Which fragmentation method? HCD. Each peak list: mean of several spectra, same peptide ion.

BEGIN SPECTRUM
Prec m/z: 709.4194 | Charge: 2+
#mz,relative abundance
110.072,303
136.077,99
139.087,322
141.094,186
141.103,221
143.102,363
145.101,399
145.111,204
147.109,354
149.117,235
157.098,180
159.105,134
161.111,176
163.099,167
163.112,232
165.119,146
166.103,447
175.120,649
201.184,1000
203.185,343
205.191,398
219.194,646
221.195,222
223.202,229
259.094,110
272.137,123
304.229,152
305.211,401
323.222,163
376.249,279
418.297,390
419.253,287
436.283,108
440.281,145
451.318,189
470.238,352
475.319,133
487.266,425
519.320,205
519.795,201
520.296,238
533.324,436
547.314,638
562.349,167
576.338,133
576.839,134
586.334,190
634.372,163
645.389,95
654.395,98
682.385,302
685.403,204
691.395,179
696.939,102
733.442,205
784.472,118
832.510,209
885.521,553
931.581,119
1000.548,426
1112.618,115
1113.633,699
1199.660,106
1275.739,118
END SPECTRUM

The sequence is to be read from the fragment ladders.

The neutral mass calculated from the precursor m/z 709.4194 and charge 2+ is 1416.824 Da.

y series, reading in from the C-terminus, initial value water plus a proton (19.018):
y1 175.120: +156.102 = R
y 487.266: +312.146 = an unread stretch
y 586.334: +99.068 = V
y 685.403: +99.069 = V
y 784.472: +99.069 = V
y 885.521: +101.049 = T
y 1000.548: +115.027 = D
Mass difference, last y ion to MH+: 417.28 = L/I with the terminal +304.21

Starting from a proton (1.007), the b series reads from the N-terminus:
b1 418.297: +417.290 = L/I with the terminal +304.21
b2 533.324: +115.027 = D
b3 634.372: +101.048 = T
b4 733.442: +99.070 = V
b5 832.510: +99.068 = V
b6 931.581: +99.071 = V

These steps get as far as [iTRAQ8plex]-LDTVVV<gap 312.146>R, leaving the gaps open. Each L may be isoleucine.

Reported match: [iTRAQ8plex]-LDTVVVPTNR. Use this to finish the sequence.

- PTN: calculated 312.143, observed 312.146
Calculated mass 1416.824 Da; observed 1416.824 Da.

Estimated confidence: 0.99
Ion assignments:
| m/z | ion |
|---|---|
| 175.120 | y1 |
| 487.266 | y4 |
| 586.334 | y5 |
| 685.403 | y6 |
| 784.472 | y7 |
| 885.521 | y8 |
| 1000.548 | y9 |
| 418.297 | b1 |
| 533.324 | b2 |
| 634.372 | b3 |
| 733.442 | b4 |
| 832.510 | b5 |
| 931.581 | b6 |
| 272.137 | y2-NH3 |
| 470.238 | y4-NH3 |
| 305.211 | intact tag |